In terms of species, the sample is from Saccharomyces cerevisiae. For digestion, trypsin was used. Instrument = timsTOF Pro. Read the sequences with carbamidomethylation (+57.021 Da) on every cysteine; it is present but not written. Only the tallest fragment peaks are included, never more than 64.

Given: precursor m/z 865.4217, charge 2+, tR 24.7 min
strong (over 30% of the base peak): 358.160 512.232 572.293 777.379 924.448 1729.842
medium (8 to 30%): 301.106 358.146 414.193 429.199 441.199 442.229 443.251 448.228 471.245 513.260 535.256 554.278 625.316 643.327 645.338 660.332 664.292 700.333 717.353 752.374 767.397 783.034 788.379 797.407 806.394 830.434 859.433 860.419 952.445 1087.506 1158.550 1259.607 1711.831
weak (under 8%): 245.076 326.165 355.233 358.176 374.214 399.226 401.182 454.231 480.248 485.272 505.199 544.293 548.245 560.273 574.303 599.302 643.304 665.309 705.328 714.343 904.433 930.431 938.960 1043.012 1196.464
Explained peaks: 245.076 (internal DE) | 358.160 (b3) | 443.251 (a4) | 471.245 (b4) | 535.256 (y4) | 544.293 (a5) | 554.278 (b5-18) | 572.293 (b5) | 625.316 (b6-18) | 643.327 (b6) | 664.292 (y5) | 777.379 (y6) | 788.379 (b7-18) | 806.394 (b7) | 924.448 (y7) | 1087.506 (y8) | 1158.550 (y9) | 1259.607 (y10) | 1729.842 (parent)
Top hit: LDELTAYFIEQMEK 0.99
Calculated mass: 1728.8280 Da; Protein: Glucokinase-1 (GLK1, P17709); Precursor neutral mass: 1728.829 Da; Residues whose order the peaks leave open: L1-E3, Q11-K14